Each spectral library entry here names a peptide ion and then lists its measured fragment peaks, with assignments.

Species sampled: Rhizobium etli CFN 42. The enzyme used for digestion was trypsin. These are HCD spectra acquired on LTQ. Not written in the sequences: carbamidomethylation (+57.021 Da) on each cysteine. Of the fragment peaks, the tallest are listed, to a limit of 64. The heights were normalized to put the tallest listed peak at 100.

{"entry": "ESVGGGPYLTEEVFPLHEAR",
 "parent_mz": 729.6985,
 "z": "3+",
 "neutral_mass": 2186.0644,
 "mz": [120.082, 129.111, 136.077, 155.082, 159.114, 171.077, 175.120, 178.261, 181.062, 189.088, 199.072, 217.083, 233.130, 246.157, 252.135, 261.125, 270.146, 280.131, 298.141, 318.147, 355.163, 360.141, 361.703, 374.210, 375.201, 404.196, 412.185, 432.190, 435.237, 469.207, 490.321, 512.260, 517.279, 545.274, 567.630, 581.840, 603.404, 630.366, 664.339, 685.254, 720.880, 722.398, 802.411, 803.523, 804.442, 850.939, 851.440, 869.467, 879.451, 903.516, 907.964, 936.473, 936.974, 945.475, 950.591, 968.537, 973.500, 1065.620, 1097.579, 1162.672, 1226.623, 1259.726, 1327.671, 1440.755],
 "abundance": [6, 7, 3, 3, 3, 4, 6, 6, 3, 5, 12, 7, 6, 6, 4, 6, 3, 4, 9, 3, 5, 3, 6, 3, 4, 4, 4, 4, 4, 3, 3, 7, 5, 5, 4, 4, 4, 100, 7, 4, 5, 43, 3, 6, 5, 6, 7, 28, 4, 3, 3, 11, 14, 3, 5, 12, 3, 3, 13, 22, 16, 7, 28, 7],
 "ion": ["Imm-F", "", "Imm-Y", "int(GP)", "", "", "y1+", "", "", "a2+", "b2-H2O+", "b2+", "int(PY-CO)", "y2+", "", "int(PY)", "", "", "b3-H2O+", "int(GPY)", "b4-H2O+", "int(TEE)", "y6++", "int(PYL)", "y3+", "", "b5-H2O+", "", "y7++", "b6-H2O+", "", "y4+", "", "", "", "", "", "", "y11++", "", "y12++", "y6+", "y13++", "", "", "y14++", "y14++ M+1", "y7+", "y15++", "", "y16++", "y17++", "y17++ M+1", "", "", "y8+", "", "", "y9+", "", "y10+", "", "y11+", "y12+"]}
Probability correct: 99%

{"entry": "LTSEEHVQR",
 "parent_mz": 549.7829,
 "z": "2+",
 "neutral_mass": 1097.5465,
 "mz": [110.072, 125.108, 142.124, 152.108, 169.134, 171.077, 175.120, 178.267, 187.145, 189.088, 197.130, 199.072, 215.140, 217.083, 266.127, 266.151, 270.157, 284.162, 300.121, 303.179, 318.131, 325.674, 328.115, 334.679, 346.126, 390.195, 399.201, 402.248, 413.206, 415.702, 433.712, 442.717, 475.231, 475.724, 483.185, 484.236, 485.285, 486.270, 493.241, 498.233, 531.773, 539.307, 540.778, 541.770, 582.256, 596.330, 650.340, 667.366, 668.351, 697.318, 732.348, 733.353, 754.400, 796.385, 797.393, 832.420, 866.415, 867.407, 884.426, 924.446, 960.479, 967.463, 985.474, 995.459],
 "abundance": [4, 3, 10, 6, 5, 4, 13, 6, 32, 5, 8, 2, 23, 5, 3, 3, 5, 9, 2, 16, 2, 4, 2, 4, 3, 4, 7, 17, 2, 2, 12, 54, 3, 3, 2, 10, 2, 2, 55, 10, 7, 31, 14, 2, 2, 3, 2, 2, 28, 6, 3, 5, 3, 4, 23, 3, 5, 4, 100, 3, 2, 2, 29, 4],
 "ion": ["Imm-H", "", "", "", "", "int(TS-H2O)", "y1+", "", "a2+", "int(TS)", "b2-H2O+", "int(SE-H2O)", "b2+", "int(SE)", "", "", "y4++", "b3-H2O+", "int(TSE-H2O)", "y2+", "int(TSE)", "y5-H2O++", "int(SEE-H2O)", "y5++", "int(SEE)", "y6-H2O++", "y6++", "y3+", "b4-H2O+", "", "y7-H2O++", "y7++", "", "", "int(SEEH)", "y8-H2O++", "", "", "y8++", "", "", "y4+", "prec-H2O++", "", "", "", "y5-H2O+", "", "y5+", "b6+", "", "", "", "b7+", "y6+", "", "y7-H2O+", "y7-NH3+", "y7+", "b8+", "", "y8-H2O+", "y8+", ""]}
Probability correct: 99%

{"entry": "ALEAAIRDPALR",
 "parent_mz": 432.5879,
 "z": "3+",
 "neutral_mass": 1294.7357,
 "mz": [110.072, 112.088, 115.087, 118.069, 120.081, 127.040, 129.111, 133.062, 136.077, 157.134, 158.093, 159.077, 175.120, 178.258, 178.268, 180.103, 185.129, 185.166, 187.108, 210.951, 215.140, 229.131, 233.129, 235.108, 243.135, 246.128, 246.157, 259.222, 271.178, 272.126, 288.204, 301.106, 303.178, 322.168, 324.183, 350.162, 368.174, 414.213, 415.194, 456.296, 456.780, 491.796, 522.271, 527.295, 547.311, 556.317, 578.317, 584.352, 604.327, 612.860, 621.340, 638.330, 656.339, 710.399, 769.422, 824.429, 909.518, 937.514],
 "abundance": [8, 1, 1, 1, 6, 1, 8, 2, 3, 27, 3, 2, 21, 3, 5, 5, 6, 1, 2, 1, 3, 5, 1, 2, 2, 2, 100, 2, 2, 1, 3, 2, 1, 1, 1, 2, 4, 2, 5, 31, 1, 13, 2, 5, 4, 33, 2, 2, 2, 4, 2, 2, 16, 2, 2, 1, 2, 2],
 "ion": ["", "Imm-R-NH3", "", "", "", "", "", "", "", "a2+", "y1-NH3+", "", "y1+", "", "", "", "b2+", "", "", "", "", "", "", "", "", "", "", "", "y2-NH3+", "int(EAA)", "y2+", "", "", "", "", "", "", "", "", "y4+", "", "y9++", "", "", "y10-H2O++", "y10++", "", "", "", "y11++", "", "", "", "y6-NH3+", "", "", "a9+", "b9+"]}
Probability correct: 99%

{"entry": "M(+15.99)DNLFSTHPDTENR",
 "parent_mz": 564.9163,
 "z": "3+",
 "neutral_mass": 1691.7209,
 "mz": [110.072, 120.081, 129.111, 136.076, 147.077, 148.061, 156.078, 175.120, 178.266, 187.090, 199.181, 211.011, 217.065, 218.115, 226.119, 231.190, 235.109, 246.157, 259.186, 259.222, 263.071, 289.163, 302.192, 348.194, 360.234, 366.171, 377.114, 419.231, 427.104, 434.701, 443.295, 466.207, 475.227, 519.257, 528.741, 537.280, 542.280, 543.584, 590.255, 602.276, 634.281, 658.818, 692.422, 703.339, 731.334, 760.382, 768.448, 773.352, 778.345, 778.843, 807.450, 844.468, 868.392, 869.497, 881.440, 885.581, 903.420, 919.437, 969.441, 1014.459, 1016.351, 1031.475, 1042.619, 1056.475],
 "abundance": [37, 13, 47, 9, 12, 10, 14, 39, 32, 9, 9, 17, 8, 23, 11, 10, 23, 18, 20, 12, 22, 16, 9, 32, 26, 18, 13, 10, 8, 23, 19, 16, 9, 13, 28, 11, 10, 15, 16, 42, 10, 16, 18, 33, 100, 8, 33, 9, 10, 13, 15, 19, 10, 17, 9, 15, 21, 11, 9, 8, 24, 9, 14, 12],
 "ion": ["Imm-H", "Imm-F", "", "", "", "", "", "y1+", "", "", "", "", "", "", "", "", "", "", "", "", "b2+", "y2+", "", "int(LFS)", "", "y6++", "b3+", "", "", "y7++", "", "", "", "y4+", "y9++", "", "", "prec-CH4SO+++", "", "y10++", "y5+", "y11++", "", "", "y6+", "", "", "y13++", "", "", "", "", "y7+", "", "", "", "", "", "y8+", "", "", "", "", "y9+"]}
Probability correct: 99%

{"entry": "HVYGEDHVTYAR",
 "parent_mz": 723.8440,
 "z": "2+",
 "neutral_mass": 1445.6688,
 "mz": [110.072, 134.503, 134.510, 134.615, 138.067, 141.067, 159.077, 164.119, 169.062, 175.120, 178.257, 178.267, 186.088, 187.072, 192.114, 209.141, 237.136, 243.110, 244.094, 246.158, 261.121, 284.089, 354.142, 372.152, 382.189, 387.200, 400.200, 409.222, 452.144, 484.217, 501.244, 510.269, 524.249, 592.792, 605.781, 609.339, 612.790, 621.797, 630.811, 655.315, 659.357, 674.369, 701.292, 706.331, 714.335, 714.839, 746.397, 773.438, 838.353, 861.425, 902.481, 937.414, 959.502, 990.468, 1036.443, 1047.490, 1056.519, 1057.510, 1074.530, 1192.541, 1193.535, 1210.554, 1259.613, 1309.623],
 "abundance": [16, 3, 1, 1, 1, 2, 5, 3, 1, 8, 2, 6, 4, 9, 1, 55, 47, 2, 2, 1, 4, 1, 2, 2, 11, 14, 4, 1, 2, 1, 13, 4, 2, 3, 7, 2, 2, 2, 1, 7, 2, 14, 5, 1, 1, 4, 19, 9, 1, 6, 4, 1, 10, 3, 1, 21, 2, 3, 31, 3, 4, 100, 2, 14],
 "ion": ["Imm-H", "", "", "", "", "", "int(GE-CO)", "", "int(GE-H2O)", "y1+", "", "", "", "int(GE)", "", "a2+", "b2+", "", "", "y2+", "", "", "", "", "b3-H2O+", "", "b3+", "y3+", "", "", "int(HVTY)", "y4+", "y9++", "", "y10++", "y5+", "", "", "", "y11++", "", "", "b6+", "", "", "prec-H2O++", "y6+", "", "b7+", "y7+", "", "b8+", "", "y8+", "", "y9+", "", "", "", "y10-H2O+", "y10-NH3+", "y10+", "", "y11+"]}
Probability correct: 99%